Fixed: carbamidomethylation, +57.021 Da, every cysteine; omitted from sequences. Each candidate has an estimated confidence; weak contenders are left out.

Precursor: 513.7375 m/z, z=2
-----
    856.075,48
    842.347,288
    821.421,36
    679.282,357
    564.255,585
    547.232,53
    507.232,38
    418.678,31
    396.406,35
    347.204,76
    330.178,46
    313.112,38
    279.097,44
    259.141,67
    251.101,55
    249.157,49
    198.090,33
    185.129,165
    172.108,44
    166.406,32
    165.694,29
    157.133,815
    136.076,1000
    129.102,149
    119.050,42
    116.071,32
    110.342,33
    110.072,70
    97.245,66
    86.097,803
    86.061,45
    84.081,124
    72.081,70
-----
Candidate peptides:
1. ALYDGCASR(+14.02) - 0.90
Chemical formula: C42H67N13O15S | Calculated mass: 1025.4600 Da | Precursor error: +0.4 ppm | Share of listed intensity explained: 82% | Backbone bonds with an ion: 5 of 8
Fragment matches: y3 at 347.204, y4 at 507.232, y5 at 564.255, y6 at 679.282, y7 at 842.347, b2 at 185.129, y1-NH3 at 172.108, y2-NH3 at 259.141, y5-NH3 at 547.232, b3-H2O at 330.178, a2 at 157.133, int YD-CO at 251.101, int YD at 279.097, Imm-L/I at 86.097, Imm-Y at 136.076

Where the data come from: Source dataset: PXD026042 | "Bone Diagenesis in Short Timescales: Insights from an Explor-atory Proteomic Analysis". Organism(s): Rattus rattus. Exploratory bottom-up proteomics of rat limb bones to see how post-mortem conditions affect bone protein decay over short forensic timescales. Whole carcasses and excised fleshed limbs were exposed on a plastic surface, and defleshed bones were buried in soil. Samples were retrieved at intervals over 28 weeks, with 0-week controls. The sample: material: limb bone; extract: acid-insoluble guanidine hydrochloride extract. The peptides result from digestion with trypsin. Mass spectrometer: Q Exactive HF.